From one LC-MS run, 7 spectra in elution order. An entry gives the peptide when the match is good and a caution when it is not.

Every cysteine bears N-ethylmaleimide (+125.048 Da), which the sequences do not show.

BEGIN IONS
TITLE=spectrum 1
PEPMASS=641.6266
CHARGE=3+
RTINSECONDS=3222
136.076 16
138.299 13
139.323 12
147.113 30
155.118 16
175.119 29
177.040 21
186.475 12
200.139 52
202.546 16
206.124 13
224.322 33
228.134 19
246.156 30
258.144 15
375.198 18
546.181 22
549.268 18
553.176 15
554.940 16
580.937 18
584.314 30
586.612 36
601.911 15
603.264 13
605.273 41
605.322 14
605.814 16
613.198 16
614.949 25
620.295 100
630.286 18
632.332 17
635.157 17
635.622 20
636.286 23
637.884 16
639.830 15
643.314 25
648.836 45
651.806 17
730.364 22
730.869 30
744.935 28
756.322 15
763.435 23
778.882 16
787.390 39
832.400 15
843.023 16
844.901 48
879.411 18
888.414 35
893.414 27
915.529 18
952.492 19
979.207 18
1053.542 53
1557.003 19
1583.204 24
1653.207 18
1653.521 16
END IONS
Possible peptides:
1. M(+15.99)SDNYELHRDTNGGGLK	highly likely
Elemental formula: C78H123N25O30S
Intensity explained: 33%
Assignments:
ion	m/z
immonium Y	136.076
y1	147.113
internal-GGL	228.134
y11^2	584.314
precursor-64^3	620.295
precursor-18^3	635.622
y12-18^2	639.830
y12^2	648.836
y13^2	730.364
y13^2 iso1	730.869
y14-17^2	778.882
y14^2	787.390
y15^2	844.901
y16-18^2	879.411
y16^2	888.414

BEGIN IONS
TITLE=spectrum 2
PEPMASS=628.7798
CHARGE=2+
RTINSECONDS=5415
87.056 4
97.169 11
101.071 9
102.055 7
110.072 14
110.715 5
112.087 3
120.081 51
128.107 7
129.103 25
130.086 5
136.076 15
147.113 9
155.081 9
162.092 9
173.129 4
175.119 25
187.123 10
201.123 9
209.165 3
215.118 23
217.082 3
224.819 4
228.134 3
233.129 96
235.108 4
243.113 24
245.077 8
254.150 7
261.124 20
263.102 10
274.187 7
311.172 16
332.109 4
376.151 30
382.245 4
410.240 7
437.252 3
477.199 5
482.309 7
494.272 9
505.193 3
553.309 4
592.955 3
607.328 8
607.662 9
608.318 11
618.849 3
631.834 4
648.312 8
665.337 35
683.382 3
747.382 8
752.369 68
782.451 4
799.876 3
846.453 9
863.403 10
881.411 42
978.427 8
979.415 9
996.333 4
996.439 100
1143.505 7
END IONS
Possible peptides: unassigned

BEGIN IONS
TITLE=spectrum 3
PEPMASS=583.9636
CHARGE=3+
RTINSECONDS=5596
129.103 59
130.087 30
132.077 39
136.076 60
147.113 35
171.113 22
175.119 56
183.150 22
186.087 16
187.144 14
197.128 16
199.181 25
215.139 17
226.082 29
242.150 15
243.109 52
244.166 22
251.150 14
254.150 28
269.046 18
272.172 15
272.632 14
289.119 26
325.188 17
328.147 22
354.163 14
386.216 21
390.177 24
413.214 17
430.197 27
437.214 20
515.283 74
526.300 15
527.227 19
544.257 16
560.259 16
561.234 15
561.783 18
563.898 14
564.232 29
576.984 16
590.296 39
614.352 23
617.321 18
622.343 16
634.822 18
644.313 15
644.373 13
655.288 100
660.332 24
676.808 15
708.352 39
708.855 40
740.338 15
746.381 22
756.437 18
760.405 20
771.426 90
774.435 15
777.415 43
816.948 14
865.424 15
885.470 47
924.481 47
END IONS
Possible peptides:
1. HLEM(+15.99)QPLNPPSTLEK	more likely than not
Assignments:
ion	m/z
y1-18	129.103
y1-17	130.087
y1	147.113
b2	251.150
internal-PLN	325.188
b5^2	328.147
y7^2	386.216
b4	527.227
b5	655.288
y7	771.426
b7	865.424
y8	885.470

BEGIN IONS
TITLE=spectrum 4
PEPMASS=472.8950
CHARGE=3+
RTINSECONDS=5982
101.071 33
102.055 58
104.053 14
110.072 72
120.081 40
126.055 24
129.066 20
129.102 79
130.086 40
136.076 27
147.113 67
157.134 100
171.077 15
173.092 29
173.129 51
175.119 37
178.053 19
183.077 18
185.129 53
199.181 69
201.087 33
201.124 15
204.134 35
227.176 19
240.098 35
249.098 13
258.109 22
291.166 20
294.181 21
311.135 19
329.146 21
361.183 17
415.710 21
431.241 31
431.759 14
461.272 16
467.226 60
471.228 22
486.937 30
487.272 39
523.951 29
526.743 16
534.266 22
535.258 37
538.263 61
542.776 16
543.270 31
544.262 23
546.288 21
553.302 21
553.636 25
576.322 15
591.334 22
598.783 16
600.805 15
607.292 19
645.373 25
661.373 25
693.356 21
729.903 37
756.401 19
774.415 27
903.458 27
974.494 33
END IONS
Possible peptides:
1. ESLEQHFGGLDGK	highly likely
Elemental formula: C61H93N17O22
Intensity explained: 33%
Assignments:
ion	m/z
immonium Q	101.071
a1	102.055
immonium H	110.072
immonium F	120.081
y1-18	129.102
y1-17	130.086
y1	147.113
y2	204.134
y8^2	415.710
precursor-17^3	467.226
y9-17^2	471.228
y10-18^2	535.258
y10^2	544.262
y6	546.288
y11^2	600.805
y7	693.356
Further peaks fit a co-eluting peptide: LAEQAEETLHFK/3 at m/z 472.58, with b2 185.129, y2 294.181, y3 431.241, y5 645.373, y6 774.415, y7 903.458, y8 974.494

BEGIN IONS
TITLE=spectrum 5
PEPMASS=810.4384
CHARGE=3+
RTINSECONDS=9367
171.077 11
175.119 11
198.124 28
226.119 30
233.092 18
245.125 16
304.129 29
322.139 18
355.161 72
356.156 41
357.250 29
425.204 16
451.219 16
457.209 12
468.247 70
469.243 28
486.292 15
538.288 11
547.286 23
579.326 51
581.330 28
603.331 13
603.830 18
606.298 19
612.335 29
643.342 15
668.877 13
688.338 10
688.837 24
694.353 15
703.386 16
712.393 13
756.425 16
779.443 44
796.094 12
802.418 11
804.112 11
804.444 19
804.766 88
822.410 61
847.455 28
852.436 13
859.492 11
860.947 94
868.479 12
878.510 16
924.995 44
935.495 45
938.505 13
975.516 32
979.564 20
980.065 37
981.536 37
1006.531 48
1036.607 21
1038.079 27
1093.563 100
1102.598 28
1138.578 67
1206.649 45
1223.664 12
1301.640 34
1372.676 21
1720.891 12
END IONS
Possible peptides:
1. VFHHPFQLKEREPIVM(+15.99)HIR	less likely
2. ELAGPAQKLAQRISTM(+15.99)GFPLER	less likely
Different peptides fit this precursor.
Assignments (best match):
ion	m/z
y1	175.119
y11-18^2	703.386
y11^2	712.393
precursor-18^3	804.444
precursor-17^3	804.766
b8	1006.531

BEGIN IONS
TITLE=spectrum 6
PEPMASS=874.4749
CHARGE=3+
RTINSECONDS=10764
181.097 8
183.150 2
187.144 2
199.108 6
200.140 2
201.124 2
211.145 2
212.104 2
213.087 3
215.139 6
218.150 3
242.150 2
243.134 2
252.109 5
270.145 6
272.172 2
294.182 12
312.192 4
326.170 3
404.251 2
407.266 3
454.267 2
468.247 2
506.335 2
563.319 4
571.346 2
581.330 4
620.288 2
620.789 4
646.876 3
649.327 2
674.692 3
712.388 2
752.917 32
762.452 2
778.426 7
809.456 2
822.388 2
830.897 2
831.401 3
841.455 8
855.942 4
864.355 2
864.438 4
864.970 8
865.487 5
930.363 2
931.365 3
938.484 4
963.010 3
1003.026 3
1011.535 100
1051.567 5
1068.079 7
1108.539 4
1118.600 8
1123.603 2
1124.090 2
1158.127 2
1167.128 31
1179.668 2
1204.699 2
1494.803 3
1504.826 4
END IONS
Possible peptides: no confident match

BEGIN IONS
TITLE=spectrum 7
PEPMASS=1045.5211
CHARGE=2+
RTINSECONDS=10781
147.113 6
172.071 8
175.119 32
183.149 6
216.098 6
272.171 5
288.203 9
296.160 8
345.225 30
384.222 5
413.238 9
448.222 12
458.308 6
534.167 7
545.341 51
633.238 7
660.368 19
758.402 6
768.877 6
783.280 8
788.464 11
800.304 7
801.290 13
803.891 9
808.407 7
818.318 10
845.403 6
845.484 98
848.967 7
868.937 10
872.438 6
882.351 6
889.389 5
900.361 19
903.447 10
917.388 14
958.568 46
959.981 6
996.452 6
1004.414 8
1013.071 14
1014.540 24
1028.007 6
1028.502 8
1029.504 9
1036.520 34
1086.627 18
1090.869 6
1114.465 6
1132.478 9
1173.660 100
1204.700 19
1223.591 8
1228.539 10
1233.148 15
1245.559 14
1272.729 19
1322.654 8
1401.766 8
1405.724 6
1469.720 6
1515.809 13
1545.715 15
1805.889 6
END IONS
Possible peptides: not identified

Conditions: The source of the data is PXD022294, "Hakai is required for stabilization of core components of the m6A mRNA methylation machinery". Source organism: Drosophila melanogaster. Conditions of this sample: strain: S2R+; material: cells; genotype: control knockdown (lacZ dsRNA). Digestion protease: trypsin. Acquisition details: instrument Q Exactive Plus, fragmentation HCD.